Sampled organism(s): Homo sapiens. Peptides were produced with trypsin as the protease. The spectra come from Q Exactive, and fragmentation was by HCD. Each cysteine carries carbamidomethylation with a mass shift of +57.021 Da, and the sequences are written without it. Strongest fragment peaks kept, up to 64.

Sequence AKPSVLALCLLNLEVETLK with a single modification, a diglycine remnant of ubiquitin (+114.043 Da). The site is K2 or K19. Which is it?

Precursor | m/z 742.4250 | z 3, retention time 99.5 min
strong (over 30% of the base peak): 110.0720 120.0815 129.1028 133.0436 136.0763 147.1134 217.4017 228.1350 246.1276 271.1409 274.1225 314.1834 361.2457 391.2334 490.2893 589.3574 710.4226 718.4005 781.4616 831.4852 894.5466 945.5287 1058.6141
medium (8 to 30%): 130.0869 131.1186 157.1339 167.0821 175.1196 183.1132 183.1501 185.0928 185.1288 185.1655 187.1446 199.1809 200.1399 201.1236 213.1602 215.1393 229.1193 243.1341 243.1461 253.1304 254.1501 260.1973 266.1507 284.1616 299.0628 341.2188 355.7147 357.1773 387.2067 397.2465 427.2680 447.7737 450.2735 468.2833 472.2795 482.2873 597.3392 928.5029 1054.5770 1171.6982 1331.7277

There is a fit between b2 at 314.1834, y6 at 718.4005 and b7 at 781.4616 and K2, and none between b2 at 314.1834, y6 at 718.4005 and b7 at 781.4616 and K19. Site: K2. Peptide: AK[GG]PSVLALCLLNLEVETLK.

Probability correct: 99%
Annotated peaks: y1-H2O 129.1028, y1-NH3 130.0869, immonium C(cam) 133.0436, y1 147.1134, internal LA-CO 157.1339, internal PS-H2O 167.0821, internal PS 185.0928, internal LA 185.1288, internal VL-CO 185.1655, internal TL-CO 187.1446, internal LN-CO 200.1399, internal EV-CO 201.1236, internal VL 213.1602, internal TL 215.1393, internal LN 228.1350, internal EV 229.1193, internal LE 243.1341, internal LC-CO 246.1276, y2 260.1973, internal PSV-H2O 266.1507, internal LC 274.1225, internal PSV 284.1616, b2 314.1834, internal LLN 341.2188, b6++ 355.7147, internal NLE 357.1773, y3 361.2457, internal LCL 387.2067, b7++ 391.2334, internal PSVL 397.2465, b8++ 447.7737, internal PSVLA 468.2833, y4-H2O 472.2795, y4 490.2893, y5 589.3574, b5 597.3392, b6 710.4226, y6 718.4005, b7 781.4616, y7 831.4852, b8 894.5466, y8-NH3 928.5029, y8 945.5287, b9 1054.5770, y9 1058.6141, y10 1171.6982, y11 1331.7277